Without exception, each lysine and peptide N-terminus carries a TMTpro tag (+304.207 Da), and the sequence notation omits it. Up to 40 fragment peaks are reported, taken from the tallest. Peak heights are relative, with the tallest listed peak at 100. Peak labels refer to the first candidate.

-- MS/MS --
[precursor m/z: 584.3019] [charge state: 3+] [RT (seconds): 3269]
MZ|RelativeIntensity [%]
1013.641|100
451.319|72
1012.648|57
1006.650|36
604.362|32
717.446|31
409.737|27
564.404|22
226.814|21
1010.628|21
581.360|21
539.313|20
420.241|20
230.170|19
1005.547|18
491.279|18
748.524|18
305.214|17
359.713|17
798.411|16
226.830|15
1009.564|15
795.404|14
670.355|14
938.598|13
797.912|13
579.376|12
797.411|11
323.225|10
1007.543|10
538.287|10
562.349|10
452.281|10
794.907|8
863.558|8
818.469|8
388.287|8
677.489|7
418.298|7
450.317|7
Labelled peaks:
whole tag 305.214
y1 451.319
b1 452.281
b2 539.313
y2-NH3 562.349
y2 579.376
b3 670.355
b4 798.411
Matches:
1. FSMQDSGDQK	high
Modifications: only the fixed ones | Molecular formula: C62[13C]14H121N15[15N]4O25S | Theoretical neutral mass: 1749.8853 Da | Error: -0.8 ppm | Share of listed intensity explained: 21% | Backbone bonds with an ion: 6 of 9 | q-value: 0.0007 | Measured neutral mass: 1749.884 Da | Order taken from the database: D5-D8

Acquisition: The biological material was derived from Bdellovibrio bacteriovorus HD100. Experimental condition: strain: HD100 and K-12 MG1655; material: cell pellet; genotype: wild type; medium: Ca/HEPES buffer. Digestion of the proteins employed trypsin. Instrument used: Orbitrap Fusion Lumos.